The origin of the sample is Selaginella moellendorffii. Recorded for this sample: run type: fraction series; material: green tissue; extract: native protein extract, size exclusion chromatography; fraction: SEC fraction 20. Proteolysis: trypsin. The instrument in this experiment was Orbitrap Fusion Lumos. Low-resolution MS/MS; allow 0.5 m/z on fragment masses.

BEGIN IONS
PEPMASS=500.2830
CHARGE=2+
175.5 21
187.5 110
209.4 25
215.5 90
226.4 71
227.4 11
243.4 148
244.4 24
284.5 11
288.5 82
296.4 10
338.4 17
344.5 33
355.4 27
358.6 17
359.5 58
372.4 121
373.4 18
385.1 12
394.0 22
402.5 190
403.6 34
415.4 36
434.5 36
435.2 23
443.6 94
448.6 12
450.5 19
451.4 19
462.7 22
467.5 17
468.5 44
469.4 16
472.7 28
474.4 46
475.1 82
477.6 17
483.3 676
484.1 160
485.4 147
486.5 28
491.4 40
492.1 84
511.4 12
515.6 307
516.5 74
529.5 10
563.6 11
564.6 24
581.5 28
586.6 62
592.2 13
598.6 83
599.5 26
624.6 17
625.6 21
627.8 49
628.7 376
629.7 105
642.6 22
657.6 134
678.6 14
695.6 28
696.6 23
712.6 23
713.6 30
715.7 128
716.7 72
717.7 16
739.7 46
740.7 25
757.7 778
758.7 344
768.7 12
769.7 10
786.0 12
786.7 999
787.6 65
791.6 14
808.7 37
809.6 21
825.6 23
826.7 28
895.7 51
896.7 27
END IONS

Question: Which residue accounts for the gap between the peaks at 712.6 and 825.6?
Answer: Observed difference: 113.0. Matching residue: leucine or isoleucine (L/I). Residue mass: 113.1.

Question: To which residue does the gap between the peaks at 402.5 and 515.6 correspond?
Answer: Here the gap is 113.1, a match for leucine or isoleucine (L/I) with its residue mass of 113.1.

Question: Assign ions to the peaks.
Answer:
175.5,y1 +R
288.5,y2 +L
402.5,y3 +N
515.6,y4 +L
628.7,y5 +L
757.7,y6 +E
443.6,y7^2 +Q
243.4,b2 +NQ
372.4,b3 +E
485.4,b4 +L
598.6,b5 +L
712.6,b6 +N
825.6,b7 +L
739.7,y6-H2O
226.4,b2-NH3
355.4,b3-NH3
468.5,b4-NH3
581.5,b5-NH3
695.6,b6-NH3
808.7,b7-NH3
215.5,a2
344.5,a3
373.4,b3+i
403.6,y3+i
469.4,b4-NH3+i
486.5,b4+i
516.5,y4+i
599.5,b5+i
629.7,y5+i
758.7,y6+i
809.6,b7-NH3+i

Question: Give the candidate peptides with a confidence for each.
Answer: NQELLNLR
P(correct): 99%

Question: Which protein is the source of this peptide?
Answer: Lipoxygenase (SELMODRAFT_170977, D8RF95), residues 164 to 171; it is shared, with other genes numbering 1.